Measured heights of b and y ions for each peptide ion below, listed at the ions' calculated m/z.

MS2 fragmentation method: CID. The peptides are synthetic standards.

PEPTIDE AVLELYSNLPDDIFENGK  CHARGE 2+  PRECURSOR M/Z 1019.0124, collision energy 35
318.177 2 y3
413.239 3 b4
447.220 5 y4
517.743 1 y9(2+)
526.324 5 b5
574.285 1 y10(2+)
594.288 20 y5
631.307 1 y11(2+)
674.823 1 y12(2+)
689.387 10 b6
707.372 5 y6
756.354 5 y13(2+)
776.419 6 b7
812.896 2 y14(2+)
822.399 6 y7
877.418 3 y15(2+)
890.462 8 b8
933.960 3 y16(2+)
937.426 6 y8
983.494 3 y17(2+)
1003.546 59 b9
1034.479 100 y9
1100.599 1 b10
1147.563 21 y10
1215.626 2 b11
1261.606 13 y11
1330.652 4 b12
1348.638 22 y12
1443.737 10 b13
1511.701 11 y13
1590.805 4 b14
1624.785 3 y14
1719.848 4 b15
1753.828 1 y15
1833.891 1 b16
1866.912 1 y16

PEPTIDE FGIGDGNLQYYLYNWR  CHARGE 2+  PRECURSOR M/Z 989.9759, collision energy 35
318.181 1 b3
361.198 10 y2
375.203 1 b4
475.241 34 y3
490.230 11 b5
547.251 1 b6
603.291 1 y8(2+)
638.305 77 y4
659.833 1 y9(2+)
661.294 4 b7
745.365 1 y11(2+)
751.389 69 y5
774.378 9 b8
802.878 1 y12(2+)
887.931 25 y14(2+)
902.437 13 b9
914.452 93 y6
916.442 16 y15(2+)
1065.500 13 b10
1077.515 100 y7
1205.574 81 y8
1228.563 11 b11
1318.658 31 y9
1341.647 15 b12
1432.701 8 y10
1489.722 32 y11
1504.711 10 b13
1604.749 7 y12
1618.754 4 b14
1661.771 8 y13
1774.855 1 y14
1804.833 3 b15
1831.876 1 y15

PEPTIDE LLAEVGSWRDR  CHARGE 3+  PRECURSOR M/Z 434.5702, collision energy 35
175.119 1 y1
223.627 1 y3(2+)
227.175 9 b2
290.146 1 y2
298.213 1 b3
316.667 1 y4(2+)
360.183 1 y5(2+)
388.694 2 y6(2+)
427.255 1 b4
502.749 5 y8(2+)
526.324 1 b5
538.268 100 y9(2+)
564.296 1 b10(2+)
583.345 1 b6
594.810 5 y10(2+)
632.326 1 y4
670.377 1 b7

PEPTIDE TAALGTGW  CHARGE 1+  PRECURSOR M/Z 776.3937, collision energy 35
244.129 7 b3
262.119 8 y2
357.213 8 b4
363.166 10 y3
414.235 16 b5
420.188 38 y4
515.282 74 b6
533.272 100 y5
572.304 28 b7
604.309 86 y6
675.346 1 y7

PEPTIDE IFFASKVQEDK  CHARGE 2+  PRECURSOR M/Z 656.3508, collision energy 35
261.160 41 b2
262.140 49 y2
391.182 10 y3
397.234 1 b7(2+)
408.228 23 b3
452.740 7 y8(2+)
461.263 5 b8(2+)
479.265 8 b4
519.241 19 y4
526.275 50 y9(2+)
566.297 5 b5
583.298 7 b10(2+)
599.809 10 y10(2+)
618.309 37 y5
694.392 5 b6
746.404 18 y6
793.461 13 b7
833.436 53 y7
904.473 48 y8
921.519 8 b8
1050.562 12 b9
1051.542 100 y9
1165.589 6 b10
1198.610 1 y10

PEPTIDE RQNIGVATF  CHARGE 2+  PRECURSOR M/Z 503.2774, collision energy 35
166.086 9 y1
267.134 20 y2
285.161 1 b5(2+)
285.167 1 b2
334.696 1 b6(2+)
338.171 20 y3
370.214 8 b7(2+)
399.210 4 b3
420.738 71 b8(2+)
437.239 1 y4
494.261 100 y5
512.294 9 b4
569.315 2 b5
607.345 2 y6
668.384 42 b6
721.388 1 y7
739.421 32 b7
840.469 20 b8
849.446 1 y8

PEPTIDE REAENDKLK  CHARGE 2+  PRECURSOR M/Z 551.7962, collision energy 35
252.163 1 y4(2+)
260.197 15 y2
286.151 2 b2
300.640 1 b5(2+)
309.184 1 y5(2+)
357.188 3 b3
358.154 5 b6(2+)
373.706 40 y6(2+)
388.292 3 y3
409.224 6 y7(2+)
422.201 12 b7(2+)
473.746 35 y8(2+)
486.231 9 b4
503.319 9 y4
600.274 4 b5
617.362 4 y5
715.301 2 b6
746.404 8 y6
817.441 2 y7
843.396 51 b7
946.484 3 y8
956.480 100 b8